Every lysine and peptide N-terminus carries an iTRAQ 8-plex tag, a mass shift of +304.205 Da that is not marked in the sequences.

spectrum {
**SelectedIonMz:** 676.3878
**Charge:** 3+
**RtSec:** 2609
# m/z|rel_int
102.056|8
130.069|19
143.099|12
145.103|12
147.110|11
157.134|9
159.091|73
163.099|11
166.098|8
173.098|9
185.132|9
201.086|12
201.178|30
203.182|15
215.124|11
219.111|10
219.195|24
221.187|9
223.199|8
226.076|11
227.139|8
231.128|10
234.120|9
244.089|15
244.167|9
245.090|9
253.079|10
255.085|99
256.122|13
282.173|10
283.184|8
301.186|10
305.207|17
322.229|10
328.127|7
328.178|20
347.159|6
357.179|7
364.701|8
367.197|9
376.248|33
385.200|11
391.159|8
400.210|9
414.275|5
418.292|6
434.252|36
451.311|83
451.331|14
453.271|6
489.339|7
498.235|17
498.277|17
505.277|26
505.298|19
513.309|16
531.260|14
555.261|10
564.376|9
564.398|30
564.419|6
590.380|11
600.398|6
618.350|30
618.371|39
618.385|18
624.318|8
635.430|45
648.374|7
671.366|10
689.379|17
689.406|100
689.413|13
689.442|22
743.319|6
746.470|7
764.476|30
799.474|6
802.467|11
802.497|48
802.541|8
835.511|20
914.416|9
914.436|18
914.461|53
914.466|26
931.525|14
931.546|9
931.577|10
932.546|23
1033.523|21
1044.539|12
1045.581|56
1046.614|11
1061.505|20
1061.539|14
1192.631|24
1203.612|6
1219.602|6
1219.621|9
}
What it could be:
- EALAIENFAEALK | secure
Mods: only the fixed ones | Formula: C78[13C]14H151N21[15N]2O27 | Theoretical neutral mass: 2026.1560 Da | Mass error: -7.1 ppm | Matched intensity: 27% | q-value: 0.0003
Annotation: 102.056: immonium E, 391.159: ENF internal, 434.252: b1, 451.311: y1, 505.298: b2, 564.398: y2, 590.380: a3, 618.371: b3, 635.430: y3, 689.413: b4, 746.470: y4-H2O, 764.476: y4, 802.497: b5, 835.511: y5, 931.546: b6, 1045.581: b7, 1192.631: b8

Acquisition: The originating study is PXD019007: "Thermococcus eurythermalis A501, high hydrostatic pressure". This one is from Thermococcus eurythermalis. Sample details: strain: A501; material: cells; medium: Thermococcales rich medium; genome: CP008887-CP008888. The proteins were cleaved with trypsin. Recorded on TripleTOF 5600.